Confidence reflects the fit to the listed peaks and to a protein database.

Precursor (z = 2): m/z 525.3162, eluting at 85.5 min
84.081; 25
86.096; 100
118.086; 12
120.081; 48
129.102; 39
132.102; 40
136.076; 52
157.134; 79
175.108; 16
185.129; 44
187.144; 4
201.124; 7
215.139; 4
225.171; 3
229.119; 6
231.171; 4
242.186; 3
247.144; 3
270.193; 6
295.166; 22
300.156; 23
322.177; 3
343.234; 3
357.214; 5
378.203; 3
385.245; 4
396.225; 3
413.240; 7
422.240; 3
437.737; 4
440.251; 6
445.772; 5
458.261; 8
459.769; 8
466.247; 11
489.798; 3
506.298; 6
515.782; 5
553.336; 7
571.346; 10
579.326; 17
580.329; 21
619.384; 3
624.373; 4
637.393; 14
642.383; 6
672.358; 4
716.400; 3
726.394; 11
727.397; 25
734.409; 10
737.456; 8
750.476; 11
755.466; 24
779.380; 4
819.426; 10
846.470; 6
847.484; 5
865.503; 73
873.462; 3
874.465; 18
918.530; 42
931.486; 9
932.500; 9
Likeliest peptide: ALDLKTLYL - confident
Monoisotopic mass: 1048.6168 Da
Error: +1.0 ppm
Bonds covered: 7 of 8
Protein: TBC1 domain family member 2B (TBC1D2B, Q9UPU7)
Position in protein: 617-625
Protein's organism: Homo sapiens
Residues the ladder does not order: K5-T6
What each peak is:
84.081; 25 "K-NH3 immonium"
86.096; 100 "L/I immonium"
118.086; 12 "?"
120.081; 48 "?"
129.102; 39 "?"
132.102; 40 "y1"
136.076; 52 "Y immonium"
157.134; 79 "a2"
175.108; 16 "?"
185.129; 44 "b2"
187.144; 4 "internal TL-CO"
201.124; 7 "internal LD-CO"
215.139; 4 "internal TL"
225.171; 3 "?"
229.119; 6 "internal LD"
231.171; 4 "?"
242.186; 3 "internal LK"
247.144; 3 "?"
270.193; 6 "?"
295.166; 22 "y2"
300.156; 23 "b3"
322.177; 3 "?"
343.234; 3 "internal LKT"
357.214; 5 "internal DLK"
378.203; 3 "internal TLY"
385.245; 4 "a4"
396.225; 3 "?"
413.240; 7 "b4"
422.240; 3 "?"
437.737; 4 "?"
440.251; 6 "?"
445.772; 5 "?"
458.261; 8 "internal DLKT"
459.769; 8 "b8²⁺"
466.247; 11 "?"
489.798; 3 "y8²⁺"
506.298; 6 "internal KTLY"
515.782; 5 "?"
553.336; 7 "?"
571.346; 10 "?"
579.326; 17 "?"
580.329; 21 "?"
619.384; 3 "y5-H2O"
624.373; 4 "b6-H2O"
637.393; 14 "y5"
642.383; 6 "b6"
672.358; 4 "?"
716.400; 3 "?"
726.394; 11 "?"
727.397; 25 "?"
734.409; 10 "?"
737.456; 8 "b7-H2O"
750.476; 11 "y6"
755.466; 24 "b7"
779.380; 4 "?"
819.426; 10 "?"
846.470; 6 "?"
847.484; 5 "?"
865.503; 73 "y7"
873.462; 3 "?"
874.465; 18 "?"
918.530; 42 "b8"
931.486; 9 "?"
932.500; 9 "?"
Apparently also in the isolation window: RLPPDFFGV, 2+, precursor 524.29. Ions: y1 118.086, y2 175.108, b2 270.193, y3 322.177, b5 579.326, b6 726.394, b7 873.462

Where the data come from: organism=Homo sapiens. The sample: run type: fraction series; strain: SK-N-MC expressing HLA-A*02:01; material: cells; health: Ewing sarcoma; treatment: interferon gamma; dose: 100 IU/mL; time: 24 h; extract: HLA class I peptides (bb7.2 immunoprecipitation); fraction: 1. These peptides were analyzed without prior protease digestion. Measured on Orbitrap Fusion (HCD).